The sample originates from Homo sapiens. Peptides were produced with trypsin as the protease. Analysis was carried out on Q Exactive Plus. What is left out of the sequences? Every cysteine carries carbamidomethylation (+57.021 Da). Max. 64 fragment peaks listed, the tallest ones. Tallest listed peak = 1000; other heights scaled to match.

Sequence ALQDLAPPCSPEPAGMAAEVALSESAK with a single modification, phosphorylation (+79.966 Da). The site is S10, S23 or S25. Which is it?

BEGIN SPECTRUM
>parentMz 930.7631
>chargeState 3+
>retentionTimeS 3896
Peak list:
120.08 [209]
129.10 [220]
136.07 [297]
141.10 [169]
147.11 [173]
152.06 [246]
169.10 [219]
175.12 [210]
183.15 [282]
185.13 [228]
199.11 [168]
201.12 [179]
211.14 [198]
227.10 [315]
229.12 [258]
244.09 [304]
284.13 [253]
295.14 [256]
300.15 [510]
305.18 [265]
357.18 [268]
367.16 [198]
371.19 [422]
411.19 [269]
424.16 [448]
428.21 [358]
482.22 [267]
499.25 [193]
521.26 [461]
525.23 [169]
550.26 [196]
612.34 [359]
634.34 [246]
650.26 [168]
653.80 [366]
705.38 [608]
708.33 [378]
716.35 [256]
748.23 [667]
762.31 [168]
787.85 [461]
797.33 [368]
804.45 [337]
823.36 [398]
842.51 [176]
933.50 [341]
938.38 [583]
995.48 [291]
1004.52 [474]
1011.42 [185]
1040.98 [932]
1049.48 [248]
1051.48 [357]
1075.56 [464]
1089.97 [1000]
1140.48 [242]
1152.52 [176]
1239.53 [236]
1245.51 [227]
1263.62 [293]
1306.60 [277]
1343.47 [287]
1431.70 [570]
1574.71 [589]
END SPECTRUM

The location is S10: ALQDLAPPCS(+79.97)PEPAGMAAEVALSESAK. The fragment evidence, y7 at 705.38, y10 at 1004.52 and y15 at 1431.70, agrees with S10 but not with S23. For y7 at 705.38, y10 at 1004.52 and y15 at 1431.70, S10 gives a match and placement on S25 gives none.

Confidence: strong, 95%
Marked peaks: [(129.10, "y1-H2O"), (147.11, "y1"), (185.13, "b2"), (201.12, "y2-NH3"), (300.15, "internal DLA"), (305.18, "y3"), (371.19, "internal AAEV"), (411.19, "b4-NH3"), (428.21, "b4"), (521.26, "y5"), (612.34, "b6"), (634.34, "y6"), (705.38, "y7"), (748.23, "internal PPCS(+79.97)PE"), (804.45, "y8"), (1004.52, "y10"), (1040.98, "y21-H3PO4^2"), (1075.56, "y11"), (1089.97, "y21^2"), (1263.62, "y13"), (1431.70, "y15")]